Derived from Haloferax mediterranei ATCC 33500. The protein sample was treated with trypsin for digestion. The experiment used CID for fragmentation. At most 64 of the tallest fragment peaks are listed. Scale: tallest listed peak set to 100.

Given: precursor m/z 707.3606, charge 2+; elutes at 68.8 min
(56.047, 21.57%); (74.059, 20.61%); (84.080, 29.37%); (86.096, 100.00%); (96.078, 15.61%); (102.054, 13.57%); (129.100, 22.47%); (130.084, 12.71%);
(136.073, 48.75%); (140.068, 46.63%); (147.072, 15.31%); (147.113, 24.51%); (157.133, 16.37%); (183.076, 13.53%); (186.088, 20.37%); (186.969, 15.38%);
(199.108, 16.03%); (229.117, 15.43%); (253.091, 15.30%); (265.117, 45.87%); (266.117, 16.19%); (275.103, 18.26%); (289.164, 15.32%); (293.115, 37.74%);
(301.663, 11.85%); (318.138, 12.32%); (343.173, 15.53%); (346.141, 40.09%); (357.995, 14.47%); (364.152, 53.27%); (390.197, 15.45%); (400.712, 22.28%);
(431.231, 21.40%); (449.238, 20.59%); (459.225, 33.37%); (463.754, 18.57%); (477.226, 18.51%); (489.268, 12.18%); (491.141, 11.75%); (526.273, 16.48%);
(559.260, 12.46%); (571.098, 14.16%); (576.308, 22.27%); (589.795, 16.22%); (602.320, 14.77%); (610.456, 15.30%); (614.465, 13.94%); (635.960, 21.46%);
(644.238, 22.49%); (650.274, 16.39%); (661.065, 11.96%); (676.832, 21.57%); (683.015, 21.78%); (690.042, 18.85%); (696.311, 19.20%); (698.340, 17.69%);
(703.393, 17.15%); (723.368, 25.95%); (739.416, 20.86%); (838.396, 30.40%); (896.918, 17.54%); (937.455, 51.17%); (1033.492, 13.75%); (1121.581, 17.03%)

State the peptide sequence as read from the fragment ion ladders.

A neutral mass of 1412.707 Da follows from the precursor at m/z 707.3606 with charge 2+.

y series from the C-terminal end, starting value H2O + H+ (19.018):
y1 147.113: +128.095 = K
y3 390.197: +243.084 = possibly D + Q, or E + N, or G + W (order not shown)
y4 489.268: +99.071 = V
y6 723.368: +234.100 = possibly A + Y, or F + S, or H + P (order not shown)
y8 937.455: +214.087 = possibly D + V (order not shown)
y10 1121.581: +184.126 = possibly A + L/I (order not shown)
Spacing between the final y ion and MH+: 292.13 = a gap of unknown composition

b ladder, read from the N-terminal end, beginning with a proton (1.007):
b2 293.115: +292.108 = possibly E + Y (order not shown)
b3 364.152: +71.037 = A
b4 477.226: +113.074 = L/I
b5 576.308: +99.082 = V
b7 838.396: +262.088 = possibly D + F, or M + M (order not shown)

From b 576.308, y 723.368 and the neutral mass: 115.05 = D
From b 838.396, y 723.368 and the neutral mass: 147.04 = F
From b 838.396, y 489.268 and the neutral mass: 87.06 = S

Reading, N- to C-terminus: [292.108 Da]ALVDFSV[243.084 Da]K (unresolved stretches are given as masses). L = Leu or Ile.

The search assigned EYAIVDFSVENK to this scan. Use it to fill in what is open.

EY weighs 292.106, for the gap of 292.108.
EN weighs 243.086, for the gap of 243.084.
Whole peptide: calculated 1412.682 Da, measured 1412.707.

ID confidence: probable, 90%
Fragment assignments:
ion	m/z
imm(K-NH3)	84.080
imm(L/I)	86.096
a1	102.054
imm(Y)	136.073
y1	147.113
int(VE)	229.117
a2	265.117
b2-H2O	275.103
b2	293.115
b3-H2O	346.141
b3	364.152
y3	390.197
a4	449.238
b4-H2O	459.225
b4	477.226
y4	489.268
b5	576.308
p-H2O^2	698.340
y6	723.368
b7	838.396
y8	937.455
y10	1121.581